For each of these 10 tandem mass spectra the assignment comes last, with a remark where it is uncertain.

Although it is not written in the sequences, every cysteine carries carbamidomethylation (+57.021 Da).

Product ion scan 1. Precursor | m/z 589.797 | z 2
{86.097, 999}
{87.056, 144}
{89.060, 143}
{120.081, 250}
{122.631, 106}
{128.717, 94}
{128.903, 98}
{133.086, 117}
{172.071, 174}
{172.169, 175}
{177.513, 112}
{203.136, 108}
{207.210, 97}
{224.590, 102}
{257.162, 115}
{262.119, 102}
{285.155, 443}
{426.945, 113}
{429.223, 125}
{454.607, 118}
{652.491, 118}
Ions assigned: -
ID: unidentified

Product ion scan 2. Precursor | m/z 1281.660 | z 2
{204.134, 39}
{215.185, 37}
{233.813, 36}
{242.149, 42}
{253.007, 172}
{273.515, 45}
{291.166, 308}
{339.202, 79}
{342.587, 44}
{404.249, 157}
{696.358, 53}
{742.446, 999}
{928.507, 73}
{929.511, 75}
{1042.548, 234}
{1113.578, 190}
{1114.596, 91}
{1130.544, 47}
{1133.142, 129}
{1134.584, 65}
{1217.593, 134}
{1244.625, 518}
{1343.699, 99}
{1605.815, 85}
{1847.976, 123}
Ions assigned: -
ID: unassigned

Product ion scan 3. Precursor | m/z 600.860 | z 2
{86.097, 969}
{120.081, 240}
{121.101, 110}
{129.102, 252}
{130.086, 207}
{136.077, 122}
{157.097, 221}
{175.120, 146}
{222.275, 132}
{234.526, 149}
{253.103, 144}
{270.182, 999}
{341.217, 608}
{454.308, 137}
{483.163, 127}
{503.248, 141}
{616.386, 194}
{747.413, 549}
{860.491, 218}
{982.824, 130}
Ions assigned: -
ID: unknown

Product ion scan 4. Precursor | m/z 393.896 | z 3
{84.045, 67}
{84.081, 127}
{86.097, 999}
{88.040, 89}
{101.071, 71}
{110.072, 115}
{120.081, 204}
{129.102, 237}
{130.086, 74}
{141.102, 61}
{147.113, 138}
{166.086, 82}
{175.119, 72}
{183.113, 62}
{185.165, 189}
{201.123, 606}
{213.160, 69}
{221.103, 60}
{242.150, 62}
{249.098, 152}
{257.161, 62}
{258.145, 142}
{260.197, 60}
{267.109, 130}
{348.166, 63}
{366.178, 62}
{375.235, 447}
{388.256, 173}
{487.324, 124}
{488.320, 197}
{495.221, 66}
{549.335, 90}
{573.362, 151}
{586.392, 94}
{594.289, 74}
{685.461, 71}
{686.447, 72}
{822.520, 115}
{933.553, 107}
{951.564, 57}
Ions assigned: -
ID: no reliable match

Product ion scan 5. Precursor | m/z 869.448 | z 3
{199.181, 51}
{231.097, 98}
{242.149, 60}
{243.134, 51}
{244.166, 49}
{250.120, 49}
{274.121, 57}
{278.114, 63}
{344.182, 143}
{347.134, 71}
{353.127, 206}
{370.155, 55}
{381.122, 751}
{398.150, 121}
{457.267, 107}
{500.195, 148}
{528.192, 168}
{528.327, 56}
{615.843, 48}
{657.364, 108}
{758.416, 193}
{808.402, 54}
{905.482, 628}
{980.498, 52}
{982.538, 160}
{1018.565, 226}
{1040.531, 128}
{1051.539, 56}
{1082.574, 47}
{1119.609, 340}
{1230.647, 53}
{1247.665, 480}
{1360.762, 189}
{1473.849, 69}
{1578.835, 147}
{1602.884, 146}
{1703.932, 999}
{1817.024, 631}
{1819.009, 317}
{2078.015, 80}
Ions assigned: -
ID: no peptide assigned

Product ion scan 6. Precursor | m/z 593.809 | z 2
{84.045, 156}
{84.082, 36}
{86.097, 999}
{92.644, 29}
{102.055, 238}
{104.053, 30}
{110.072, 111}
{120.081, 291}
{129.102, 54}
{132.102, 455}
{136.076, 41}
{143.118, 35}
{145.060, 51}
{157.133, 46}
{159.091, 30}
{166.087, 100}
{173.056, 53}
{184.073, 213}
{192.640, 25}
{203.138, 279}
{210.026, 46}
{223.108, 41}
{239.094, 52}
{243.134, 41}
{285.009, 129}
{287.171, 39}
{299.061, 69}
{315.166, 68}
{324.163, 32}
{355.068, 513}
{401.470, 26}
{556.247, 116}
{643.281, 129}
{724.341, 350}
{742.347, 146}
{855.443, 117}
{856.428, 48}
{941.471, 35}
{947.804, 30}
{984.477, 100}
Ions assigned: -
ID: unidentified

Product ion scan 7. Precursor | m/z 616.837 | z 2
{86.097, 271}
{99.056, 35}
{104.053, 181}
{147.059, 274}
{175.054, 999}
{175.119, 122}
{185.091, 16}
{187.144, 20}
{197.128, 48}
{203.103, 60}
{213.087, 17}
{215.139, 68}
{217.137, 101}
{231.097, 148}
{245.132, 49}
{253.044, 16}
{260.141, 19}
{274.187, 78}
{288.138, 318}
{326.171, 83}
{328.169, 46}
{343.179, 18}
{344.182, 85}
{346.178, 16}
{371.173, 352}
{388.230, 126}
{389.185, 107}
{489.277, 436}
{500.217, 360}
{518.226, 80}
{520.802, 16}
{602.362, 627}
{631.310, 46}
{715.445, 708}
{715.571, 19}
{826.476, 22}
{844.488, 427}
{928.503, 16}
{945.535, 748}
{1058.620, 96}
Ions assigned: -
ID: no peptide assigned

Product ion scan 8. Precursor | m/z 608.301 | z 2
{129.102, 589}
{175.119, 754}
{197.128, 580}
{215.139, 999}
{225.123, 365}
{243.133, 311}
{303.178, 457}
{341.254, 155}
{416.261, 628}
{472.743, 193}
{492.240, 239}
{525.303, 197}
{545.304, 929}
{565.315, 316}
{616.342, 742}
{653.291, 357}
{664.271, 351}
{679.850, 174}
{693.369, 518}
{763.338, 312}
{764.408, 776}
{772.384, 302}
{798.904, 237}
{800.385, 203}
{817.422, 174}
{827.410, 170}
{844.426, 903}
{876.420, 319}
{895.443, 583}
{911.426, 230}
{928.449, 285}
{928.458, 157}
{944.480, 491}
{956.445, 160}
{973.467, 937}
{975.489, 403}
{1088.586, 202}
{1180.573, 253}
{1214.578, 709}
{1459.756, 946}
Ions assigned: -
ID: no reliable match

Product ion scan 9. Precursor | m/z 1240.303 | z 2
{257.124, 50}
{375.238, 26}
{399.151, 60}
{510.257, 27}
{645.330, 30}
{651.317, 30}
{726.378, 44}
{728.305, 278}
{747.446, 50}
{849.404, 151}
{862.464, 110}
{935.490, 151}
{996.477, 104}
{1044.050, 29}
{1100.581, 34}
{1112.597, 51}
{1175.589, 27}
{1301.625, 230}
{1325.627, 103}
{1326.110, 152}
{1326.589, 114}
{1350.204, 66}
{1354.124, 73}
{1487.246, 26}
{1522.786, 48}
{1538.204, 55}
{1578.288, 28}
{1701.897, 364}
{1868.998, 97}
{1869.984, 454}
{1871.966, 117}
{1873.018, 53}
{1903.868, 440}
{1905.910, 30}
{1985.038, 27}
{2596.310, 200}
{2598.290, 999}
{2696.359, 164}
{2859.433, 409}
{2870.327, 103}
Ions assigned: -
ID: no reliable match

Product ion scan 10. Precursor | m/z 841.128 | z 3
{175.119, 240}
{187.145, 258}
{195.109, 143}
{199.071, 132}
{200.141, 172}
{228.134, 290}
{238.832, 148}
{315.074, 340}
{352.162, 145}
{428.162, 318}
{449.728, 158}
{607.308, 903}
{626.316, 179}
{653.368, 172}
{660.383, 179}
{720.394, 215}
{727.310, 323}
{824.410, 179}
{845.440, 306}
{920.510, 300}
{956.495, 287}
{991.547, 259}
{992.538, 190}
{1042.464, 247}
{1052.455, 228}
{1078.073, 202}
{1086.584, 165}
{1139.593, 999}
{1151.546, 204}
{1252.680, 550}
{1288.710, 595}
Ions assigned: 607.308 -> y5; 720.394 -> y6; 920.510 -> y8; 991.547 -> y9; 1288.710 -> y12; 1086.584 -> b11; 956.495 -> b10-NH3
ID: IGFGGNLVTNIFPSLASILPFSEK
Assignment confidence: strong
Next best: none found
Elemental formula: C119H185N27O33
Matched intensity: 30%

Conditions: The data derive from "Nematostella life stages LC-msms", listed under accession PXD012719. Sample species: Nematostella vectensis. The peptides come from proteins digested with trypsin. Instrument: Q Exactive. Where isotope peaks gave a fragment's charge, it was converted to its singly charged m/z.